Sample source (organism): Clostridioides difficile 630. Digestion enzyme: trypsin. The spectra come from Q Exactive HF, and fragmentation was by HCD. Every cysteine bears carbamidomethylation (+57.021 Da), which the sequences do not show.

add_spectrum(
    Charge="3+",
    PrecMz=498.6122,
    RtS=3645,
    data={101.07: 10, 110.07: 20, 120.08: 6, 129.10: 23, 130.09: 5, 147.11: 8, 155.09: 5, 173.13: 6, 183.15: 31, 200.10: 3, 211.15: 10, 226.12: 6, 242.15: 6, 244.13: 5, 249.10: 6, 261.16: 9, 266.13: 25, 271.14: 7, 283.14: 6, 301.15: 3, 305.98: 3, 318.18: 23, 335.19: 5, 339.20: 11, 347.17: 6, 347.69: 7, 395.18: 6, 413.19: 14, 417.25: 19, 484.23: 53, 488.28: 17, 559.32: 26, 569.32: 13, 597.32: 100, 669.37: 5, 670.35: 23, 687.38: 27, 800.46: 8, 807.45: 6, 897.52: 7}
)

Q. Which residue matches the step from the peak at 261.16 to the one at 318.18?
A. Peak-to-peak difference 57.02; matches glycine (G), residue mass 57.02.

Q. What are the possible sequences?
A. HQFAIPIQAAVGNK - confident

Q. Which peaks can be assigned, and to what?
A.
imm Q 101.07
imm H 110.07
imm F 120.08
y1-H2O 129.10
y1-NH3 130.09
y1 147.11
internal IP-CO 183.15
internal QA 200.10
internal IP 211.15
internal IQ 242.15
y2-NH3 244.13
b2-NH3 249.10
y2 261.16
b2 266.13
internal QAA 271.14
y3-NH3 301.15
y3 318.18
internal PIQ 339.20
internal QFA 347.17
b6++ 347.69
b3-H2O 395.18
b3 413.19
y4 417.25
b4 484.23
y5 488.28
y6 559.32
a5 569.32
b5 597.32
y7-NH3 670.35
y7 687.38
y8 800.46
b7 807.45
y9 897.52

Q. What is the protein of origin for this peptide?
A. Elongation factor 4 (lepA, Q182F4), residues 527 to 540.

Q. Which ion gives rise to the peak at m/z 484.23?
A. mz=484.23; ion=b4; description=the first 4 residues (HQFA), charge 1+

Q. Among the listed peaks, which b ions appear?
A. b2, b3, b4, b5, b6 and b7.

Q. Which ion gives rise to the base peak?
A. The m/z 597.32 peak is b5, meaning the first 5 residues (HQFAI), charge 1+.